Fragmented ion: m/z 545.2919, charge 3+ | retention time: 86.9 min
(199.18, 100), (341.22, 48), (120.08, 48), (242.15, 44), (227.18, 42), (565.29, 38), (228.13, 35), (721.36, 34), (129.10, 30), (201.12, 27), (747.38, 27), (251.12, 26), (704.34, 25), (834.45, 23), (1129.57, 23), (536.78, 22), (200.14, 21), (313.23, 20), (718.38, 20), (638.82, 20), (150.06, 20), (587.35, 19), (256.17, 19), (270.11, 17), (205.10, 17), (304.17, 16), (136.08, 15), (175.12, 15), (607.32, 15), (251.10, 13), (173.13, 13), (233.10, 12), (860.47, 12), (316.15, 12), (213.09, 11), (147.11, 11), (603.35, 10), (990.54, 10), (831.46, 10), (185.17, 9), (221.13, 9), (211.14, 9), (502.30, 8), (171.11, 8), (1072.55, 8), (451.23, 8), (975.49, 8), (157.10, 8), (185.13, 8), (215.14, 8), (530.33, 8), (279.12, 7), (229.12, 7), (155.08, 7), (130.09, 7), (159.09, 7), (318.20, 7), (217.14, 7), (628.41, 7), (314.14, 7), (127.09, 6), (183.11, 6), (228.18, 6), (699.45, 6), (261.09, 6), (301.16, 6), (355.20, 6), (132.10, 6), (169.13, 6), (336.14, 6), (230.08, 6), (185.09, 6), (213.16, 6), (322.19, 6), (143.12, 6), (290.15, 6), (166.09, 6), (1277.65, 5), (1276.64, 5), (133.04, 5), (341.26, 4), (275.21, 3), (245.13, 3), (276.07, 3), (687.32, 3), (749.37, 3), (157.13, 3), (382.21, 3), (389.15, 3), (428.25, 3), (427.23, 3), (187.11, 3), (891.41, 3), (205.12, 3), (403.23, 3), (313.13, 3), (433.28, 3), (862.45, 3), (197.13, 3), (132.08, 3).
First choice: LIMFGPDIC[Carbamidomethyl]GPGTKK
Posterior probability: 0.99
Other contenders: n/a
Modifications: carbamidomethylation on C9
Formula: C73H120N18O20S2
Calculated mass: 1632.8368 Da
Matched intensity: 39%
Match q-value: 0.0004
Source protein: Calreticulin (NEMVEDRAFT_v1g61368, A7RK57)
Protein's organism: Nematostella vectensis
Observed mass: 1632.854 Da
Stretches of unproven order: G12-T13
Fragment annotation:
120.08	imm. F
129.10	y1-H2O
130.09	y1-NH3
133.04	imm. C(cam)
147.11	y1
199.18	a2
227.18	b2
270.11	internal GPD
275.21	y2
336.14	internal MFG
389.15	internal DIC[Carbamidomethyl]
433.28	y4
530.33	y5
536.78	y10++
565.29	y11++
587.35	y6
638.82	y12++
704.34	y13++
747.38	y7
860.47	y8
975.49	y9
1072.55	y10
1129.57	y11
1276.64	y12
1277.65	y12 M+1

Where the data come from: Organism(s): Nematostella vectensis. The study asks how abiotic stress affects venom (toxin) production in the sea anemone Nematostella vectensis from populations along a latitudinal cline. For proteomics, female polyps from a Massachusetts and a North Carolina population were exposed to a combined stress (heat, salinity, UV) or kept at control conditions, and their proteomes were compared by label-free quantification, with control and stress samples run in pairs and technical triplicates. Experimental condition: material: whole polyps (3 females pooled); strain: North Carolina population; treatment: control (20 °C, normal conditions). The sample was digested using trypsin. Acquired on Q Exactive with HCD.